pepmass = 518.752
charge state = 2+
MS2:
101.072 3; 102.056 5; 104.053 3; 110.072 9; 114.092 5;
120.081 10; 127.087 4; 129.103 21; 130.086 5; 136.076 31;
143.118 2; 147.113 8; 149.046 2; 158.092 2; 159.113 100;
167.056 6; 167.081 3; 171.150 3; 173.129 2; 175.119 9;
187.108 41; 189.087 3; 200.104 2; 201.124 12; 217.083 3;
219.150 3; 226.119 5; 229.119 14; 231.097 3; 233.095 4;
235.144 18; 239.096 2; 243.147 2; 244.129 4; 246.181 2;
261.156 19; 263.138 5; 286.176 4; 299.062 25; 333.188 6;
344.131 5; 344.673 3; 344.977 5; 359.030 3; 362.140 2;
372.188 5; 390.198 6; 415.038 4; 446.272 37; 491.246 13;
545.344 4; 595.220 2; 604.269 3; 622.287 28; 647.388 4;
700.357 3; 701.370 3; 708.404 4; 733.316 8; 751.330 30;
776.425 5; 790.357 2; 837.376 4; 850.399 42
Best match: SVVEMTENK
Confidence in the match: 0.99
Lower-ranked matches: none
Modified residues: none
Formula: C42H73N11O17S
Share of listed intensity explained: 60%
Bond coverage: 7 of 8
Protein: Kinesin-like protein (Tb08.26A17.630, Q57XC6)
Location: 109-117
Organism: Trypanosoma brucei
Precursor neutral mass: 1035.489 Da
Interpreted peaks: 147.113 y1+ +K | 261.156 y2+ +N | 390.198 y3+ +E | 491.246 y4+ +T | 622.287 y5+ +M | 751.330 y6+ +E | 850.399 y7+ +V | 187.108 b2+ +SV | 286.176 b3+ +V | 129.103 y1-H2O+ | 130.086 y1-NH3+ | 243.147 y2-H2O+ | 244.129 y2-NH3+ | 372.188 y3-H2O+ | 733.316 y6-H2O+ | 159.113 a2+ | 201.124 internal-VE-CO | 229.119 internal-VE | 231.097 internal-TE | 233.095 internal-MT | 362.140 internal-EMT | 102.056 imm E | 104.053 imm M

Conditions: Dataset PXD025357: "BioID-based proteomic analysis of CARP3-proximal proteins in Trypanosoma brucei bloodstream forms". The sample analysed here came from Trypanosoma brucei. Sample details: material: cells; time: bloodstream form. The protease here was trypsin. These spectra were measured on Q Exactive. Fragment peaks have been charge-reduced to 1+ wherever their charge could be determined.